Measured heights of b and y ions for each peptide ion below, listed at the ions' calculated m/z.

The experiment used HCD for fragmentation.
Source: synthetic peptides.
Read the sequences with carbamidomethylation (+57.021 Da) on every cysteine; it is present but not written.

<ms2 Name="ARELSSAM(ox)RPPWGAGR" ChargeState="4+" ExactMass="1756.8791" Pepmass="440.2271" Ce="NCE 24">
<moz>152.09 175.12 179.10 180.60 228.15 232.14 235.64 279.16 303.18 322.17 322.67 340.17 348.51 357.19 358.19 360.20 370.70 372.19 372.53 401.20 430.21 448.75 466.90 470.27 509.76 522.26 546.28 557.30 557.78 558.28 562.95 601.30 606.81 643.33 644.34 644.81 699.85 701.36 715.37 728.36 740.38</moz>
<int>13 13 9 15 9 48 13 86 59 13 27 67 14 194 49 459 46 121 116 110 26 174 19 301 80 1000 88 223 569 353 8 460 10 19 192 98 29 7 41 24 29</int>
<annotation>"y_3++" "y_1" "b_3++" "y_4++" "b_2" "y_2" "b_4++" "b_5++" "y_3" "y_6++" "b_6++" "b_9+++" "y_9+++" "b_3" "b_7++" "y_4" "y_7++" "y_10+++" "b_10+++" "y_11+++" "y_12+++" "y_8++" "b_12+++" "b_4" "b_9++" "y_9++" "y_5" "b_5" "y_10++" "b_10++" "y_15+++" "y_11++" "b_11++" "y_6" "b_6" "y_12++" "b_12++" "y_13++" "b_7" "b_13++" "y_7"</annotation>
</ms2>

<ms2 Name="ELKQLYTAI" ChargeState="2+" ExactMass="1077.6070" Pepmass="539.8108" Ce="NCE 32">
<moz>132.10 203.14 243.13 304.19 306.69 371.23 438.74 467.25 475.29 499.29 612.37 775.43 836.49 876.48 947.52</moz>
<int>1000 791 67 107 7 58 20 28 9 151 201 117 105 76 54</int>
<annotation>"y_1" "y_2" "b_2" "y_3" "b_5++" "b_3" "b_7++" "y_4" "y_8++" "b_4" "b_5" "b_6" "y_7" "b_7" "b_8"</annotation>
</ms2>

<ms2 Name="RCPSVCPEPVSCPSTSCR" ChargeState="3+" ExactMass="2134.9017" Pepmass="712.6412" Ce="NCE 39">
<moz>175.12 317.14 354.16 380.67 422.18 501.22 523.23 600.29 610.26 707.31 715.30 760.32 867.34 910.39 954.38 986.42 1053.45 1150.50 1376.59</moz>
<int>301 151 97 64 74 266 126 633 224 1000 65 749 200 45 784 618 145 732 71</int>
<annotation>"y_1" "b_2" "y_6++" "b_6++" "y_3" "b_4" "y_4" "b_5" "y_5" "y_6" "b_12++" "b_6" "y_7" "y_16++" "y_8" "b_8" "y_9" "y_10" "y_12"</annotation>
</ms2>

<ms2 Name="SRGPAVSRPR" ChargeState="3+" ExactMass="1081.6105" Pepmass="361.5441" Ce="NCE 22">
<moz>175.12 272.17 391.74 406.23 420.25 454.76 469.25 515.30</moz>
<int>104 191 198 266 1000 166 731 152</int>
<annotation>"y_1" "y_2" "y_7++" "b_8++" "y_8++" "b_9++" "b_5" "y_4"</annotation>
</ms2>

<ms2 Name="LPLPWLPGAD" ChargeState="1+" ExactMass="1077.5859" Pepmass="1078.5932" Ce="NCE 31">
<moz>211.14 324.23 359.16 421.28 472.24 607.36 720.44 755.37</moz>
<int>256 136 1000 142 268 740 486 192</int>
<annotation>"b_2" "b_3" "y_4" "b_4" "y_5" "b_5" "b_6" "y_7"</annotation>
</ms2>

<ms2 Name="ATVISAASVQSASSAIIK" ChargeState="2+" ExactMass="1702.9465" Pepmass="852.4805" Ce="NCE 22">
<moz>147.11 173.09 260.20 272.16 373.28 385.24 444.32 472.28 531.35 543.31 614.35 618.38 660.36 689.42 701.38 716.90 766.44 776.45 800.45 904.51 928.51 1003.58 1015.54 1086.58 1090.61 1161.65 1173.61 1232.68 1319.72 1432.80 1444.76 1557.85</moz>
<int>177 22 229 176 115 268 76 122 93 190 270 226 59 160 134 263 70 482 99 1000 113 415 82 33 993 888 50 409 734 119 90 64</int>
<annotation>"y_1" "b_2" "y_2" "b_3" "y_3" "b_4" "y_4" "b_5" "y_5" "b_6" "b_7" "y_6" "y_14++" "y_7" "b_8" "y_15++" "y_16++" "y_8" "b_9" "y_9" "b_10" "y_10" "b_11" "b_12" "y_11" "y_12" "b_13" "y_13" "y_14" "y_15" "b_16" "b_17"</annotation>
</ms2>

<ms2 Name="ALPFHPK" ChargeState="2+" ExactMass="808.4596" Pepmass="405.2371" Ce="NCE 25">
<moz>147.11 185.13 244.17 264.65 282.18 313.18 369.72 381.22 528.29 566.31 625.35 738.43</moz>
<int>4 124 72 1 1 1000 18 59 56 2 569 1</int>
<annotation>"y_1" "b_2" "y_2" "y_4++" "b_3" "y_5++" "y_6++" "y_3" "y_4" "b_5" "y_5" "y_6"</annotation>
</ms2>